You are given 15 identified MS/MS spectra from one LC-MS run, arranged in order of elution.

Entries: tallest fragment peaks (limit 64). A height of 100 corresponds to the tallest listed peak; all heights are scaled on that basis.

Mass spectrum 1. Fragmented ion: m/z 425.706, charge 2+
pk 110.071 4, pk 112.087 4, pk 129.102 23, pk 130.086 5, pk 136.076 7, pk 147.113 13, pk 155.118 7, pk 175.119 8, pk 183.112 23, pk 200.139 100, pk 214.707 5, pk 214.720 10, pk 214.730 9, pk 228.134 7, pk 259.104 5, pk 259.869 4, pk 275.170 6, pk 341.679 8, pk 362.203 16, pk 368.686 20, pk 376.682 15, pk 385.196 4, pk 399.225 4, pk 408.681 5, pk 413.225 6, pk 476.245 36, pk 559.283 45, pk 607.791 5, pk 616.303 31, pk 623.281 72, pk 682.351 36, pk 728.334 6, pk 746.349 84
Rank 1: NLM[Oxidation]NSGAK
Match confidence: 0.99
Intensity explained: 55%; Precursor neutral mass: 849.397 Da
Labelled peaks: 147.113 is y1 | 275.170 is y3 | 362.203 is y4 | 476.245 is y5 | 623.281 is y6 | 368.686 is y7++ | 228.134 is b2 | 129.102 is y1-H2O | 130.086 is y1-NH3 | 559.283 is y6-CH4SO | 200.139 is a2 | 259.104 is NSG internal

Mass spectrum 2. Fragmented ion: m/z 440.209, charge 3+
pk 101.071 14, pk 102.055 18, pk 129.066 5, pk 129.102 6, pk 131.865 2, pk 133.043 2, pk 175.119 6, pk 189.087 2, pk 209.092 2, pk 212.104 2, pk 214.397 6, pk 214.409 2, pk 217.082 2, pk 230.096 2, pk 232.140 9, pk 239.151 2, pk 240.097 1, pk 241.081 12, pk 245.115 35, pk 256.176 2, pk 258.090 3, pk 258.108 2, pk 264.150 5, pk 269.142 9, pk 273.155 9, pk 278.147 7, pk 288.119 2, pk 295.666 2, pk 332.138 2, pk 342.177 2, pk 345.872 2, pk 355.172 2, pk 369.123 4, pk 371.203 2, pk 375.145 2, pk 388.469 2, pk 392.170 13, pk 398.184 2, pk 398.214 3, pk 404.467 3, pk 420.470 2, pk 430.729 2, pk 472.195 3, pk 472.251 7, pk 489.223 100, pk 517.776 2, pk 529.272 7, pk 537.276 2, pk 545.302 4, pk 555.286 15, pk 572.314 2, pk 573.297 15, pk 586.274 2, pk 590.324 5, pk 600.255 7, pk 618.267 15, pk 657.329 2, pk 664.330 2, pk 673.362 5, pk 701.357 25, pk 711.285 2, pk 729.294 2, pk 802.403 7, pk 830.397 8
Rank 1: VRDTTQEPC[Carbamidomethyl]GR
Match confidence: 0.99
Intensity explained: 75%; Precursor neutral mass: 1317.605 Da
Labelled peaks: 175.119 is y1 | 232.140 is y2 | 392.170 is y3 | 489.223 is y4 | 245.115 is y4++ | 618.267 is y5 | 256.176 is b2 | 371.203 is b3 | 472.251 is b4 | 573.297 is b5 | 701.357 is b6 | 830.397 is b7 | 375.145 is y3-NH3 | 472.195 is y4-NH3 | 600.255 is y5-H2O | 729.294 is y6-NH3 | 239.151 is b2-NH3 | 555.286 is b5-H2O | 278.147 is b5-H2O++ | 342.177 is b6-H2O++ | 545.302 is a5 | 673.362 is a6 | 802.403 is a7 | 189.087 is DT-CO internal | 217.082 is DT internal | 230.096 is PC[Carbamidomethyl]-CO internal | 240.097 is QE-H2O internal | 258.090 is PC[Carbamidomethyl] internal | 258.108 is QE internal | 101.071 is imm(Q) | 102.055 is imm(E) | 133.043 is imm(C(cam))

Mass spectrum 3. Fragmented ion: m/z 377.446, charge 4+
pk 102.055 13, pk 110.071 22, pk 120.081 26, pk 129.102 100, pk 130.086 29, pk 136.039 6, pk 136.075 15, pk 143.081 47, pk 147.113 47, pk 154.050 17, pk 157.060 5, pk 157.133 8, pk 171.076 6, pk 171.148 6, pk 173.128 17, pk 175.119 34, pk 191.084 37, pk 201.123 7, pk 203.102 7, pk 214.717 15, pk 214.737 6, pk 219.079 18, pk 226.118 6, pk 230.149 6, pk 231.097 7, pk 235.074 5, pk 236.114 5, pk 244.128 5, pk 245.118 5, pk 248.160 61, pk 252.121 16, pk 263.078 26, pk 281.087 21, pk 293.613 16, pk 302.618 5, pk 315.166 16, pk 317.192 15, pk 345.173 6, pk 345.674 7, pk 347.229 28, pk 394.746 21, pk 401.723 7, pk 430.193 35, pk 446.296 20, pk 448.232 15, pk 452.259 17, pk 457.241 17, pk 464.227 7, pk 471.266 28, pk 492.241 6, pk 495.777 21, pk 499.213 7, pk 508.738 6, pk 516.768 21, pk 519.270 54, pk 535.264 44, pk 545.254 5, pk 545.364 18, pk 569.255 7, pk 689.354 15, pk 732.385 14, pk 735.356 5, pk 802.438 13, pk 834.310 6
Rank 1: KGEDSSDDKVVVTK
Match confidence: 0.99
Intensity explained: 39%; Precursor neutral mass: 1505.755 Da
Labelled peaks: 147.113 is y1 | 248.160 is y2 | 347.229 is y3 | 446.296 is y4 | 545.364 is y5 | 394.746 is y7++ | 452.259 is y8++ | 495.777 is y9++ | 315.166 is b3 | 430.193 is b4 | 834.310 is b8 | 129.102 is y1-H2O | 130.086 is y1-NH3 | 230.149 is y2-H2O | 499.213 is b5-H2O | 102.055 is imm(E)

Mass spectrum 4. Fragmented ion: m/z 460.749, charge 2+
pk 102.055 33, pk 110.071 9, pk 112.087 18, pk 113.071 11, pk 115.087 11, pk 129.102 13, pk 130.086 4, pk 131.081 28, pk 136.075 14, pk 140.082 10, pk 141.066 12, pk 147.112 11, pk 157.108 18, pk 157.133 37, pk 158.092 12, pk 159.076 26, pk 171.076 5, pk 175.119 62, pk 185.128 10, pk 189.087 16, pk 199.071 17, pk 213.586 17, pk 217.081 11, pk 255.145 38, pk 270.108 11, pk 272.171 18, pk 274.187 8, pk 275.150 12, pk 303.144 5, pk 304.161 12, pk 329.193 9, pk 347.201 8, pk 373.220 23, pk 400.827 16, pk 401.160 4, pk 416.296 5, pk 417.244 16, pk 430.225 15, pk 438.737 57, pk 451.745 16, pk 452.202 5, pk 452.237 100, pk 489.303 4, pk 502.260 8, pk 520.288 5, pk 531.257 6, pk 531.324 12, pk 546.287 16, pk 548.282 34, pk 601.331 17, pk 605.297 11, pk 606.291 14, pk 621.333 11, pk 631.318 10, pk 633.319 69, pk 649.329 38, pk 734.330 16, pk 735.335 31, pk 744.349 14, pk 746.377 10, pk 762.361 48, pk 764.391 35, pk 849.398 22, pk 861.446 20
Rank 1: RYVETPR
Match confidence: 0.99
Intensity explained: 43%; Precursor neutral mass: 919.483 Da
Labelled peaks: 175.119 is y1 | 272.171 is y2 | 373.220 is y3 | 502.260 is y4 | 601.331 is y5 | 764.391 is y6 | 548.282 is b4 | 649.329 is b5 | 746.377 is b6 | 157.108 is y1-H2O | 158.092 is y1-NH3 | 255.145 is y2-NH3 | 303.144 is b2-NH3 | 531.257 is b4-NH3 | 631.318 is b5-H2O | 520.288 is a4 | 621.333 is a5 | 451.745 is prec-H2O++ | 452.237 is prec-NH3++ | 102.055 is imm(E) | 112.087 is imm(R-NH3) | 136.075 is imm(Y)

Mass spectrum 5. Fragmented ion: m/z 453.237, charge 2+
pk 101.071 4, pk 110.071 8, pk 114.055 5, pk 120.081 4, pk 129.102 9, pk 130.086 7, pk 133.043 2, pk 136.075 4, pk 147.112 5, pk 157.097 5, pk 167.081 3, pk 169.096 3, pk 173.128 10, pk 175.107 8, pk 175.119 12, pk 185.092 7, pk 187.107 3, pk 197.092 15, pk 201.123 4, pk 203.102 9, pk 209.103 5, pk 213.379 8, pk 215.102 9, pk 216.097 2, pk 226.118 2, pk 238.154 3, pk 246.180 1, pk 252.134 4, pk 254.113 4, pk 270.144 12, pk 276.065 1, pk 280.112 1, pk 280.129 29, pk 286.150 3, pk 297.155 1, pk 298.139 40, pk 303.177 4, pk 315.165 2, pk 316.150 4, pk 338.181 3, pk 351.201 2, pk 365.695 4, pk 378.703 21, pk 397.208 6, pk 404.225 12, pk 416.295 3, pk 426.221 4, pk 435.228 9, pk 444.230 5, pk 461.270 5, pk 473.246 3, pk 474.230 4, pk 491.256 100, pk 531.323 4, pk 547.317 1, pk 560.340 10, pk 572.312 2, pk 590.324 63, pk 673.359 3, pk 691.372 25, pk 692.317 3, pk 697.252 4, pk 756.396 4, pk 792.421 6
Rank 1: [Acetyl]-ATTVSTQR
Match confidence: 0.99
Intensity explained: 65%; Precursor neutral mass: 904.459 Da
Labelled peaks: 175.119 is y1 | 303.177 is y2 | 404.225 is y3 | 491.256 is y4 | 590.324 is y5 | 691.372 is y6 | 792.421 is y7 | 114.055 is b1 | 215.102 is b2 | 316.150 is b3 | 286.150 is y2-NH3 | 473.246 is y4-H2O | 474.230 is y4-NH3 | 572.312 is y5-H2O | 673.359 is y6-H2O | 197.092 is b2-H2O | 298.139 is b3-H2O | 397.208 is b4-H2O | 187.107 is a2 | 444.230 is prec-H2O++ | 173.128 is TV-CO internal | 175.107 is TT-CO internal | 185.092 is TT-H2O internal | 201.123 is TV internal | 203.102 is TT internal | 101.071 is imm(Q)

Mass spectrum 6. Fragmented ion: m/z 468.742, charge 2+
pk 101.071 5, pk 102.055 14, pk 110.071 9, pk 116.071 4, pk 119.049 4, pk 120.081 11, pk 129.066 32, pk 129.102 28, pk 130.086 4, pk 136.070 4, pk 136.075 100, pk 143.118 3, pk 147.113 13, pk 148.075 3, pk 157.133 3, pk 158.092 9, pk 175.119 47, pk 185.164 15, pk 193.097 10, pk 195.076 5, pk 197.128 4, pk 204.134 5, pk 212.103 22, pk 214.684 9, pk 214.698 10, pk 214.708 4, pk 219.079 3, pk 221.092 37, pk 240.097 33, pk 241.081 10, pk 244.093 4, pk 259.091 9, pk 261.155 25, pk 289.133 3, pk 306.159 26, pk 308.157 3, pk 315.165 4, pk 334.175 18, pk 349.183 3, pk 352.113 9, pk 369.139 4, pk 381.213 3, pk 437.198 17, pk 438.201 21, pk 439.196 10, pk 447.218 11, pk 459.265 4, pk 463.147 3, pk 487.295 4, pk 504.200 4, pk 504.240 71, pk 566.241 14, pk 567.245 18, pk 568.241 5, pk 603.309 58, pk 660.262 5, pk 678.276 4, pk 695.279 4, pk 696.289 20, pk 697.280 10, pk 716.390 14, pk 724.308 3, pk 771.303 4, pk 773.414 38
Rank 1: YGLVGGEGGK
Match confidence: 0.99
Intensity explained: 49%; Precursor neutral mass: 935.469 Da
Labelled peaks: 147.113 is y1 | 204.134 is y2 | 261.155 is y3 | 447.218 is y5 | 504.240 is y6 | 603.309 is y7 | 716.390 is y8 | 773.414 is y9 | 221.092 is b2 | 334.175 is b3 | 129.102 is y1-H2O | 130.086 is y1-NH3 | 193.097 is a2 | 244.093 is GGE internal | 102.055 is imm(E) | 136.075 is imm(Y)

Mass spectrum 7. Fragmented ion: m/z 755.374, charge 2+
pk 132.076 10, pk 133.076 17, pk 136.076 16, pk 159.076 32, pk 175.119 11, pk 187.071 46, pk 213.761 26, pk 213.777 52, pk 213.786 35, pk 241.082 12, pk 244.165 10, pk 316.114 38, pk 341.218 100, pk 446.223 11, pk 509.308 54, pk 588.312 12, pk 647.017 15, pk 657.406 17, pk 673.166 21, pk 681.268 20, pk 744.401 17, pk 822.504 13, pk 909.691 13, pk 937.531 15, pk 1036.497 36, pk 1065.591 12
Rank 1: DAEEQDTVLPAPPK
Match confidence: 0.99
Intensity explained: 48%; Precursor neutral mass: 1508.733 Da
Labelled peaks: 244.165 is y2 | 341.218 is y3 | 509.308 is y5 | 822.504 is y8 | 937.531 is y9 | 1065.591 is y10 | 187.071 is b2 | 316.114 is b3 | 159.076 is a2

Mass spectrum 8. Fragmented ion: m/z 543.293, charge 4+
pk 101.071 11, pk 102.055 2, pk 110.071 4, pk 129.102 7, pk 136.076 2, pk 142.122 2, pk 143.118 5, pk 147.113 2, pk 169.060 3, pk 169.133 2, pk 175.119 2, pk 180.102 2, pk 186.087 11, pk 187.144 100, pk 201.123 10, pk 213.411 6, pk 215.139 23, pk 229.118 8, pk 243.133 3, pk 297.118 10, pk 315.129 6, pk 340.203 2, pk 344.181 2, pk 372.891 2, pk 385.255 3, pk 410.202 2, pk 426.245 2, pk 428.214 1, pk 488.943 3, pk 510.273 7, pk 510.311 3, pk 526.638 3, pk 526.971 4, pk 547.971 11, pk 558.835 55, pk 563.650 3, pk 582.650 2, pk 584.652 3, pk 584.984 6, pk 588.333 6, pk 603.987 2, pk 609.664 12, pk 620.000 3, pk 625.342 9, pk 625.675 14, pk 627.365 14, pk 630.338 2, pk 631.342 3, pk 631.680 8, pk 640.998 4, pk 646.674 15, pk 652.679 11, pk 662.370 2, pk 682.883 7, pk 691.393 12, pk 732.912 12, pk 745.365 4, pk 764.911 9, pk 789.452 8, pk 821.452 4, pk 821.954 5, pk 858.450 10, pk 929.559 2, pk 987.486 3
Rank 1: TLEGQLM[Oxidation]QHPGLGIPRPGPR
Match confidence: 0.99
Intensity explained: 69%; Precursor neutral mass: 2169.143 Da
Labelled peaks: 175.119 is y1 | 426.245 is y4 | 340.203 is y6++ | 510.311 is y10++ | 558.835 is y11++ | 372.891 is y11+++ | 627.365 is y12++ | 691.393 is y13++ | 764.911 is y14++ | 510.273 is y14+++ | 821.452 is y15++ | 547.971 is y15+++ | 609.664 is y17+++ | 652.679 is y18+++ | 215.139 is b2 | 344.181 is b3 | 662.370 is y6-NH3 | 682.883 is y13-NH3++ | 732.912 is y14-CH4SO++ | 789.452 is y15-CH4SO++ | 187.144 is a2 | 186.087 is GQ internal | 243.133 is LE internal | 297.118 is EGQ-H2O internal | 315.129 is EGQ internal | 428.214 is LEGQ internal | 101.071 is imm(Q) | 102.055 is imm(E) | 110.071 is imm(H) | 821.954 is y15++ isotope
Likely co-fragmented peptide: VELDNMPLR, 2+, precursor 543.78. Ions: 229.118 is b2 | 385.255 is y3 | 630.338 is y5 | 745.365 is y6 | 858.450 is y7 | 987.486 is y8

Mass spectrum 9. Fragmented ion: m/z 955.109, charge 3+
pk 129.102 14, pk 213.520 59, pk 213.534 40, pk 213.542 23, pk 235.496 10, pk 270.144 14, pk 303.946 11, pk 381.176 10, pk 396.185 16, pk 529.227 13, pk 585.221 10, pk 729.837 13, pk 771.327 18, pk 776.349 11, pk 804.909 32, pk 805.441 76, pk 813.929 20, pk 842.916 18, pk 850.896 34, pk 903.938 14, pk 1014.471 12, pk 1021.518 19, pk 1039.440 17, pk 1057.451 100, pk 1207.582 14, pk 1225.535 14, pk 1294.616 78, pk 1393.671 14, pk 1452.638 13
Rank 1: HSSTGDSVGGATPATGSVSGESEPEATFLK
Match confidence: 0.90
Intensity explained: 60%; Precursor neutral mass: 2862.305 Da
Labelled peaks: 805.441 is y7 | 1021.518 is y9 | 1207.582 is y11 | 1294.616 is y12 | 1393.671 is y13 | 903.938 is y18++ | 585.221 is b6 | 771.327 is b8 | 1057.451 is b12 | 529.227 is b12++ | 1225.535 is b14 | 129.102 is y1-H2O | 1039.440 is b12-H2O | 1452.638 is b17-H2O | 776.349 is b18-H2O++ | 270.144 is ATP internal

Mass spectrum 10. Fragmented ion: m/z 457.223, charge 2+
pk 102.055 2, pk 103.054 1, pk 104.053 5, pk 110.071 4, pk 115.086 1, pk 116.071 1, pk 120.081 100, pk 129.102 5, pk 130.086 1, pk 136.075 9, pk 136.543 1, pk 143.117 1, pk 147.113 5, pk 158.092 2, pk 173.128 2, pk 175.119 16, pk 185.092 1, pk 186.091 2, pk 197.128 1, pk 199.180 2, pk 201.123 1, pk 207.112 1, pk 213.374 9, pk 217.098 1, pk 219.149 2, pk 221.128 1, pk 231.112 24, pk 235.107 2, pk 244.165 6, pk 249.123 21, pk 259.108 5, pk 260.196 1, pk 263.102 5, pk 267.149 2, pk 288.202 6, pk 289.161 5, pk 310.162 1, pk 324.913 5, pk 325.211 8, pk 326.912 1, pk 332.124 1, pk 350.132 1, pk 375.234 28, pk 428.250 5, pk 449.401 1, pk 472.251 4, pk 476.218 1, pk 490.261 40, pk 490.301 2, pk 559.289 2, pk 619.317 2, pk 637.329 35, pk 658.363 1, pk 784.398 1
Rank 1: EFFDSIR
Match confidence: 0.99
Intensity explained: 70%; Precursor neutral mass: 912.431 Da
Labelled peaks: 175.119 is y1 | 288.202 is y2 | 375.234 is y3 | 490.261 is y4 | 637.329 is y5 | 784.398 is y6 | 158.092 is y1-NH3 | 472.251 is y4-H2O | 619.317 is y5-H2O | 310.162 is y5-H2O++ | 259.108 is b2-H2O | 102.055 is a1 | 249.123 is a2 | 173.128 is SI-CO internal | 201.123 is SI internal | 235.107 is FD-CO internal | 263.102 is FD internal | 332.124 is FDS-H2O internal | 350.132 is FDS internal | 120.081 is imm(F)

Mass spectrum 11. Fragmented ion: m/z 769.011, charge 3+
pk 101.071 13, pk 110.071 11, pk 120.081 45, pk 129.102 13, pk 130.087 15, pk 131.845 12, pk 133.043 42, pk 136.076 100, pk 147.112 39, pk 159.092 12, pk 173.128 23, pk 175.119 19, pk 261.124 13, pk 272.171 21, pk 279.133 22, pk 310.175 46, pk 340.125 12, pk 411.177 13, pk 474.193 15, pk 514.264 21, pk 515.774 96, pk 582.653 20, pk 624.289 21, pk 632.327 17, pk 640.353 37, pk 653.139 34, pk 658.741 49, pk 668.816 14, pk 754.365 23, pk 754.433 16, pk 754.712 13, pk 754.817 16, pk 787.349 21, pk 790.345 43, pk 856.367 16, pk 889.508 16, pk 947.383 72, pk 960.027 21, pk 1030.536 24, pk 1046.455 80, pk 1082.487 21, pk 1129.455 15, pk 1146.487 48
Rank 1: SWHNVYC[Carbamidomethyl]VINNQEM[Oxidation]GFYK
Match confidence: 0.99
Intensity explained: 57%; Precursor neutral mass: 2304.011 Da
Labelled peaks: 147.112 is y1 | 310.175 is y2 | 514.264 is y4 | 790.345 is y6 | 1146.487 is y9 | 411.177 is b3 | 624.289 is b5 | 787.349 is b6 | 947.383 is b7 | 474.193 is b7++ | 1046.455 is b8 | 129.102 is y1-H2O | 130.087 is y1-NH3 | 1082.487 is y9-CH4SO | 1129.455 is y9-NH3 | 101.071 is imm(Q) | 110.071 is imm(H) | 120.081 is imm(F) | 133.043 is imm(C(cam)) | 136.076 is imm(Y) | 159.092 is imm(W)

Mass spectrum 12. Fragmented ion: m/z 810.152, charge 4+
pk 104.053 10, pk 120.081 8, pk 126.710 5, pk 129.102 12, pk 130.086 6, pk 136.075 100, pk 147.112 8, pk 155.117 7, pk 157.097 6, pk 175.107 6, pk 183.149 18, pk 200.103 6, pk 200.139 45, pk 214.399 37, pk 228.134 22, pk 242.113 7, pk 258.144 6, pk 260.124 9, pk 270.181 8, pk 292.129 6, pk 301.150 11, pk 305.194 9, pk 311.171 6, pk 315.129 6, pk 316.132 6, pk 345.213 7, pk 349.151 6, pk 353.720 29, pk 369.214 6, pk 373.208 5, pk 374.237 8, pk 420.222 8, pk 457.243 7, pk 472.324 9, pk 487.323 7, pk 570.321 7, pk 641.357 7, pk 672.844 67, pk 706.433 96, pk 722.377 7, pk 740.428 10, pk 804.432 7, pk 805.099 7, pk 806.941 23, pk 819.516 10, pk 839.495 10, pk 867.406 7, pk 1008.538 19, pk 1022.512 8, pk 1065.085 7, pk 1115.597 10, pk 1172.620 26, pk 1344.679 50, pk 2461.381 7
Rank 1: NITQIAVVMGSC[Carbamidomethyl]TAGGAYVPAM[Oxidation]ADENIIVQK
Match confidence: 0.90
Intensity explained: 50%; Precursor neutral mass: 3236.579 Da
Labelled peaks: 147.112 is y1 | 374.237 is y3 | 487.323 is y4 | 1344.679 is y12 | 672.844 is y12++ | 722.377 is y13++ | 228.134 is b2 | 457.243 is b4 | 570.321 is b5 | 641.357 is b6 | 740.428 is b7 | 839.495 is b8 | 129.102 is y1-H2O | 130.086 is y1-NH3 | 258.144 is y2-NH3 | 311.171 is b3-H2O | 200.139 is a2 | 270.181 is AVV internal | 292.129 is GAY internal | 316.132 is PAM[Oxidation] internal | 349.151 is GGAY internal | 104.053 is imm(M) | 136.075 is imm(Y)

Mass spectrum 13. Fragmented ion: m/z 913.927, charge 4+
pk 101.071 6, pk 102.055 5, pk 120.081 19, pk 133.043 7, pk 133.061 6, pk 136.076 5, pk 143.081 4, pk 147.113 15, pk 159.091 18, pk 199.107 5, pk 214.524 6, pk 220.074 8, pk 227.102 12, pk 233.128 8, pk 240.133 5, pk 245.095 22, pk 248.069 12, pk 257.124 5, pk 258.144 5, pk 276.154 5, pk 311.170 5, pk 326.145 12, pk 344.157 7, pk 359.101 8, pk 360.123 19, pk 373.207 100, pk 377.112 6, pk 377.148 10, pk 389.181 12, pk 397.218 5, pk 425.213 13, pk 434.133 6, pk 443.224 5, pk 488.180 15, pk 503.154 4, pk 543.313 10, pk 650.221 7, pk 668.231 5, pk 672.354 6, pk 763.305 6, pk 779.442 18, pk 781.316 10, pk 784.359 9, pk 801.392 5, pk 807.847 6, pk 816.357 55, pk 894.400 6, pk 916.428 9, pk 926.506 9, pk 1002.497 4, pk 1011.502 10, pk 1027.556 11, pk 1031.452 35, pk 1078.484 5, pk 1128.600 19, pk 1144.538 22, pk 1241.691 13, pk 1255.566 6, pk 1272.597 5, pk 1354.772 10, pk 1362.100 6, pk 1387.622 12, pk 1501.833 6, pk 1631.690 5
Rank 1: C[Carbamidomethyl]SEGSFLLTTFPRPVTVEPM[Oxidation]DQLDDEEGLPEK
Match confidence: 0.99
Intensity explained: 70%; Precursor neutral mass: 3651.679 Da
Labelled peaks: 147.113 is y1 | 276.154 is y2 | 373.207 is y3 | 543.313 is y5 | 672.354 is y6 | 801.392 is y7 | 916.428 is y8 | 1031.452 is y9 | 1144.538 is y10 | 1272.597 is y11 | 1387.622 is y12 | 1631.690 is y14 | 816.357 is y14++ | 248.069 is b2 | 377.112 is b3 | 434.133 is b4 | 668.231 is b6 | 781.316 is b7 | 894.400 is b8 | 1011.502 is b18++ | 258.144 is y2-H2O | 1255.566 is y11-NH3 | 784.359 is y14-CH4SO++ | 807.847 is y14-NH3++ | 359.101 is b3-H2O | 503.154 is b5-H2O | 650.221 is b6-H2O | 763.305 is b7-H2O | 1078.484 is b10-H2O | 1002.497 is b18-H2O++ | 133.043 is a1 | 220.074 is a2 | 199.107 is EP-CO internal | 227.102 is EP internal | 245.095 is PM[Oxidation] internal | 360.123 is PM[Oxidation]D internal | 488.180 is PM[Oxidation]DQ internal | 101.071 is imm(Q) | 102.055 is imm(E) | 120.081 is imm(F)

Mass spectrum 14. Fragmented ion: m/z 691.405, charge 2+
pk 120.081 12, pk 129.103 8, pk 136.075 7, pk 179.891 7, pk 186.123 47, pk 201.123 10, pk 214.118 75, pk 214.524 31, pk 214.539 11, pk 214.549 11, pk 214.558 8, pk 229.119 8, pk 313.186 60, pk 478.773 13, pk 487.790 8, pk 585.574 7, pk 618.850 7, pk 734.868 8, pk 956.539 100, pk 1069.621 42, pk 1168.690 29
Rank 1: NVVLPELIELSR
Match confidence: 0.90
Intensity explained: 74%; Precursor neutral mass: 1380.795 Da
Labelled peaks: 956.539 is y8 | 478.773 is y8++ | 1069.621 is y9 | 1168.690 is y10 | 214.118 is b2 | 313.186 is b3 | 186.123 is a2 | 201.123 is LS internal

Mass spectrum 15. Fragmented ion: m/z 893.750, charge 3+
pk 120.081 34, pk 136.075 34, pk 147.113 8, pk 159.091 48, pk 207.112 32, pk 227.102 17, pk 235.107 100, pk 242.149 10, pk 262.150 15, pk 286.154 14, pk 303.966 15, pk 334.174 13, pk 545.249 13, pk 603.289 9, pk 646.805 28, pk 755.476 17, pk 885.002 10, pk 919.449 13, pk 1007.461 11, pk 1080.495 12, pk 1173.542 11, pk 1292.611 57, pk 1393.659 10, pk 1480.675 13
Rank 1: YAVWFGGSM[Oxidation]LASTPEFFQVC[Carbamidomethyl]HTK
Match confidence: 0.90
Intensity explained: 84%; Precursor neutral mass: 2678.228 Da
Labelled peaks: 147.113 is y1 | 545.249 is y4 | 919.449 is y7 | 1292.611 is y10 | 646.805 is y10++ | 1393.659 is y11 | 1480.675 is y12 | 1080.495 is y19++ | 1173.542 is y20++ | 235.107 is b2 | 334.174 is b3 | 207.112 is a2 | 227.102 is PE internal | 286.154 is VW internal | 120.081 is imm(F) | 136.075 is imm(Y) | 159.091 is imm(W)

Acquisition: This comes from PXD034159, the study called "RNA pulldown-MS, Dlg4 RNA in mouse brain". Origin (species): Mus musculus. Proteins were digested with trypsin. Instrument used: Q Exactive HF.